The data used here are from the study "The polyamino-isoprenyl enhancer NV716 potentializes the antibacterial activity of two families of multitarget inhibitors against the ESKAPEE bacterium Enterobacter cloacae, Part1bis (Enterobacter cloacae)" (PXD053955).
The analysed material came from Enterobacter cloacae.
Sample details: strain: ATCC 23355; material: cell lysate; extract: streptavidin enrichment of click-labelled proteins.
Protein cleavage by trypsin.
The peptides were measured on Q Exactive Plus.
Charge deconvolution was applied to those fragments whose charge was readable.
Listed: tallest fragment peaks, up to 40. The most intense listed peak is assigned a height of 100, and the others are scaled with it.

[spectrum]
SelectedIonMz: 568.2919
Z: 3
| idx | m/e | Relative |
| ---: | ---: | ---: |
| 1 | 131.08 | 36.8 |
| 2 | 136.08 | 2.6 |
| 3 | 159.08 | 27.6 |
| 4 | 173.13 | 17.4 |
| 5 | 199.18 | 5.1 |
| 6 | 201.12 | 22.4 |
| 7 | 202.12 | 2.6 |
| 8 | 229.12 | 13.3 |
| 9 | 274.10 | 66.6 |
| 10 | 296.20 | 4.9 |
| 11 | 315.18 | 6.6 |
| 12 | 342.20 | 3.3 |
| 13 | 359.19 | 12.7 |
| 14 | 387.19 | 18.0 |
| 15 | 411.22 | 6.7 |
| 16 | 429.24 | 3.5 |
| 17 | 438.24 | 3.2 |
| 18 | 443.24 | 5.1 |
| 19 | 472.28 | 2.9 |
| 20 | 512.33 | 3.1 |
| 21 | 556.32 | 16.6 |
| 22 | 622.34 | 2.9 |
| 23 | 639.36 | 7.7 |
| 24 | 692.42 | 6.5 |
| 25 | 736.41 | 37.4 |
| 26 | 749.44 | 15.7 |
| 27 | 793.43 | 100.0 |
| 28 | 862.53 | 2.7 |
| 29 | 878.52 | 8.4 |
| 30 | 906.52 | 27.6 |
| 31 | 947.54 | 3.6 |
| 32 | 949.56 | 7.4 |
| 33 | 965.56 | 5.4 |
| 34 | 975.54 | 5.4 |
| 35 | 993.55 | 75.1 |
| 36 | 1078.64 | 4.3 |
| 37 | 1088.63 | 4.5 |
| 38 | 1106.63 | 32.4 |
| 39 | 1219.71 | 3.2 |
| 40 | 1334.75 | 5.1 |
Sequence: LSASIGFM[Oxidation]SKM[Oxidation]TNKR
Certainty: 85%
Matched intensity: 24%; Bonds covered: 4 of 14; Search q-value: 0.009
Assignments: 173.13 -> a2, 201.12 -> b2, 359.19 -> b4, 472.28 -> b5, 793.43 -> y6